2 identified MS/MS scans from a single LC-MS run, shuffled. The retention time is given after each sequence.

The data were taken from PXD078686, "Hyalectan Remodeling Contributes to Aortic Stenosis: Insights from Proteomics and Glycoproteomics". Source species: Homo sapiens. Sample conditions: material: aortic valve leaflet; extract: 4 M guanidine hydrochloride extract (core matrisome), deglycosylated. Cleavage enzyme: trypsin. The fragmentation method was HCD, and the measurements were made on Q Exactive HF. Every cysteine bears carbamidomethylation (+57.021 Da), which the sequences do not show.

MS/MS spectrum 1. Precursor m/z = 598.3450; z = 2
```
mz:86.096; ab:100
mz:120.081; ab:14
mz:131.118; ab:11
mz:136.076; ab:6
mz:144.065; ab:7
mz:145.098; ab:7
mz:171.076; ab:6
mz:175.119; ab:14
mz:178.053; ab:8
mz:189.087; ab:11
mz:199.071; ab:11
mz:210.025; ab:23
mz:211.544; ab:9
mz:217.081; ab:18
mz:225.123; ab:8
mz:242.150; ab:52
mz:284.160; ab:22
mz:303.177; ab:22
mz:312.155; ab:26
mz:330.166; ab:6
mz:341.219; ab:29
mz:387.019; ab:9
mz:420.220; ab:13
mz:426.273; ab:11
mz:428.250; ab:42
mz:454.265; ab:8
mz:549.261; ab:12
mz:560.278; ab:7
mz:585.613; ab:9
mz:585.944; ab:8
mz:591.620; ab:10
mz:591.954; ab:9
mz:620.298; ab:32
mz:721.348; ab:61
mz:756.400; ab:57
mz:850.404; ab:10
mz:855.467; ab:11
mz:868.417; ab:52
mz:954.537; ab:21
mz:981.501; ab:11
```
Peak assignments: 86.096 [immonium L/I]; 175.119 [y1+]; 225.123 [b2-NH3+]; 242.150 [b2+]; 303.177 [y2+]; 341.219 [b3+]; 560.278 [y5+]; 756.400 [y7+]; 855.467 [y8+]; 954.537 [y9+]
Sequence: LQVVPVAAN(deam)QR [0.95]
Eluted at 38.5 min

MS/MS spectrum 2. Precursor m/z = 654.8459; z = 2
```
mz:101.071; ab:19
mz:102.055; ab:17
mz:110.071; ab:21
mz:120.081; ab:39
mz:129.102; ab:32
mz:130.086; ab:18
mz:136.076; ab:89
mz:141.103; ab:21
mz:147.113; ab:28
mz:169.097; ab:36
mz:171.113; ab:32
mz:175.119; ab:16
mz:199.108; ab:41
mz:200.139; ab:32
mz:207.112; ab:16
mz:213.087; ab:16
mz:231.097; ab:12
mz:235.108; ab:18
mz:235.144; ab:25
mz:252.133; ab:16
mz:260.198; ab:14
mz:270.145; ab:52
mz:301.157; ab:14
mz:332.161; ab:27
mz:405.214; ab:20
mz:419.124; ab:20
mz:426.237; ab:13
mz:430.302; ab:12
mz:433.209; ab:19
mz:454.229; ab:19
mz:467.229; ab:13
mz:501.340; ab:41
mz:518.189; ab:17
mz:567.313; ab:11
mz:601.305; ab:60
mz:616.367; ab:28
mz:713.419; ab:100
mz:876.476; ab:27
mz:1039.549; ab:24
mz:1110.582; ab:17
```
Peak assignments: 129.102 [y1-H2O+]; 130.086 [y1-NH3+]; 136.076 [immonium Y]; 141.103 [int PA-CO]; 147.113 [y1+]; 169.097 [int PA]; 171.113 [a2+]; 199.108 [b2+]; 207.112 [int AY-CO]; 213.087 [int PN(deam)]; 235.108 [int AY]; 252.133 [b3-H2O+]; 260.198 [y2+]; 270.145 [b3+]; 332.161 [int PAY]; 405.214 [a4+]; 430.302 [y4+]; 433.209 [b4+]; 454.229 [int PN(deam)AGL]; 501.340 [y5+]; 567.313 [int PN(deam)AGLI]; 616.367 [y6+]; 713.419 [y7+]; 876.476 [y8+]; 1039.549 [y9+]; 1110.582 [y10+]
Sequence: TPAYYPN(deam)AGLIK [0.99]
Eluted at 53.1 min